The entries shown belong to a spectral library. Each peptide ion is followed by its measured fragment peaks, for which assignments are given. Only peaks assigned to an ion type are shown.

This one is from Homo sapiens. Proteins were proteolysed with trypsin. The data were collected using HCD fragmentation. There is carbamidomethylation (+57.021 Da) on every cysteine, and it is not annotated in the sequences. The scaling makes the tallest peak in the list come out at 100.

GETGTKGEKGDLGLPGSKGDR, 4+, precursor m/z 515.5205
m/z: 358.690; intensity: 100; ion: y7++
m/z: 716.372; intensity: 78; ion: y7
m/z: 625.001; intensity: 57; ion: y19+++
m/z: 159.077; intensity: 46; ion: a2
m/z: 469.003; intensity: 42; ion: y19++++
m/z: 469.253; intensity: 39; ion: y19++++ isotope
m/z: 511.267; intensity: 37; ion: p-NH3++++
m/z: 187.072; intensity: 36; ion: b2
m/z: 511.016; intensity: 27; ion: p-H2O++++
m/z: 619.320; intensity: 25; ion: y6
m/z: 591.318; intensity: 23; ion: y18+++
m/z: 443.742; intensity: 21; ion: y9++
m/z: 347.170; intensity: 16; ion: y3
m/z: 175.120; intensity: 13; ion: y1
m/z: 500.289; intensity: 12; ion: y10++
m/z: 586.315; intensity: 11; ion: y12++
m/z: 530.751; intensity: 7; ion: b11++
m/z: 572.310; intensity: 7; ion: y17+++
m/z: 562.297; intensity: 6; ion: y5
m/z: 415.230; intensity: 6; ion: y8++
m/z: 743.386; intensity: 6; ion: y15++
m/z: 886.476; intensity: 6; ion: y9
m/z: 288.120; intensity: 4; ion: b3
m/z: 672.347; intensity: 3; ion: b14++
m/z: 663.340; intensity: 3; ion: b14-H2O++
m/z: 606.796; intensity: 3; ion: b13-H2O++
Confidence: 99%

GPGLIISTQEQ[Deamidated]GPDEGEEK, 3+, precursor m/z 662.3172
m/z: 860.364; intensity: 100; ion: y8
m/z: 803.342; intensity: 71; ion: y7
m/z: 551.356; intensity: 67; ion: b6
m/z: 438.271; intensity: 60; ion: b5
m/z: 402.175; intensity: 39; ion: y7++
m/z: 297.192; intensity: 37; ion: a4
m/z: 462.220; intensity: 36; ion: y4
m/z: 410.276; intensity: 34; ion: a5
m/z: 325.187; intensity: 29; ion: b4
m/z: 523.361; intensity: 28; ion: a6
m/z: 591.258; intensity: 27; ion: y5
m/z: 430.685; intensity: 25; ion: y8++
m/z: 989.407; intensity: 22; ion: y9
m/z: 706.290; intensity: 20; ion: y6
m/z: 276.155; intensity: 18; ion: y2
m/z: 971.394; intensity: 15; ion: y9-H2O
m/z: 446.189; intensity: 15; ion: internal STQE
m/z: 212.103; intensity: 14; ion: b3
m/z: 241.082; intensity: 14; ion: internal EQ[Deamidated]-H2O
m/z: 1118.450; intensity: 13; ion: y10
m/z: 258.109; intensity: 11; ion: internal QE
m/z: 533.347; intensity: 11; ion: b6-H2O
m/z: 258.145; intensity: 10; ion: y2-H2O
m/z: 996.535; intensity: 10; ion: b10
m/z: 155.081; intensity: 10; ion: b2
m/z: 867.494; intensity: 9; ion: b9
m/z: 147.113; intensity: 8; ion: y1
m/z: 127.087; intensity: 8; ion: a2
m/z: 573.247; intensity: 8; ion: y5-H2O
m/z: 230.114; intensity: 8; ion: internal TQ
m/z: 342.129; intensity: 7; ion: internal PDE
m/z: 638.388; intensity: 7; ion: b7
m/z: 259.091; intensity: 7; ion: internal EQ[Deamidated]
m/z: 213.087; intensity: 7; ion: internal PD
m/z: 614.751; intensity: 7; ion: y11-H2O++
m/z: 270.108; intensity: 6; ion: internal GPD
m/z: 1100.437; intensity: 6; ion: y10-H2O
m/z: 420.261; intensity: 6; ion: b5-H2O
m/z: 528.193; intensity: 6; ion: internal PDEGE
m/z: 268.166; intensity: 6; ion: internal PGL
m/z: 316.114; intensity: 6; ion: internal EQ[Deamidated]G
m/z: 129.102; intensity: 5; ion: y1-H2O
m/z: 399.151; intensity: 5; ion: internal Q[Deamidated]GPD
m/z: 849.484; intensity: 5; ion: b9-H2O
m/z: 317.146; intensity: 5; ion: internal STQ
m/z: 299.135; intensity: 5; ion: internal STQ-H2O
m/z: 130.086; intensity: 5; ion: y1-NH3
m/z: 842.353; intensity: 5; ion: y8-H2O
m/z: 1125.576; intensity: 5; ion: b11
Confidence: 99%

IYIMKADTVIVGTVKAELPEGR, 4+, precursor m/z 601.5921
m/z: 628.361; intensity: 100; ion: y12++
m/z: 578.824; intensity: 63; ion: y11++
m/z: 249.162; intensity: 58; ion: a2
m/z: 684.900; intensity: 51; ion: y13++
m/z: 136.077; intensity: 41; ion: immonium Y
m/z: 771.408; intensity: 41; ion: y7
m/z: 458.240; intensity: 41; ion: y4
m/z: 899.502; intensity: 28; ion: y8
m/z: 1035.566; intensity: 27; ion: b9
m/z: 277.157; intensity: 26; ion: b2
m/z: 709.743; intensity: 25; ion: y20+++
m/z: 232.142; intensity: 21; ion: y2
m/z: 173.130; intensity: 14; ion: internal TV-CO
m/z: 450.255; intensity: 14; ion: y8++
m/z: 571.324; intensity: 13; ion: y5
m/z: 1156.643; intensity: 10; ion: y11
m/z: 942.052; intensity: 9; ion: y18++
m/z: 700.367; intensity: 9; ion: y6
m/z: 569.819; intensity: 8; ion: y11-H2O++
m/z: 499.791; intensity: 8; ion: y9++
m/z: 843.487; intensity: 7; ion: b16-H2O++
m/z: 229.623; intensity: 6; ion: y4++
m/z: 201.124; intensity: 5; ion: internal TV
Confidence: 99%

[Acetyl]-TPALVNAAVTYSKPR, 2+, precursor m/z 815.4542
m/z: 312.156; intensity: 100; ion: b3
m/z: 1106.598; intensity: 75; ion: y10
m/z: 282.182; intensity: 68; ion: internal PAL
m/z: 169.098; intensity: 62; ion: internal PA
m/z: 136.076; intensity: 57; ion: immonium Y
m/z: 175.119; intensity: 56; ion: y1
m/z: 1205.668; intensity: 48; ion: y11
m/z: 921.519; intensity: 40; ion: y8
m/z: 223.108; intensity: 35; ion: b2-H2O
m/z: 425.244; intensity: 33; ion: b4
m/z: 751.412; intensity: 33; ion: y6
m/z: 992.561; intensity: 31; ion: y9
m/z: 241.119; intensity: 29; ion: b2
m/z: 850.479; intensity: 25; ion: y7
m/z: 743.924; intensity: 24; ion: y14++
m/z: 381.251; intensity: 18; ion: internal PALV
m/z: 1318.744; intensity: 18; ion: y12
m/z: 272.172; intensity: 17; ion: y2
m/z: 141.102; intensity: 17; ion: internal PA-CO
m/z: 1089.573; intensity: 14; ion: y10-NH3
m/z: 158.093; intensity: 14; ion: y1-NH3
m/z: 284.163; intensity: 12; ion: a3
m/z: 650.366; intensity: 10; ion: y5
Confidence: 99%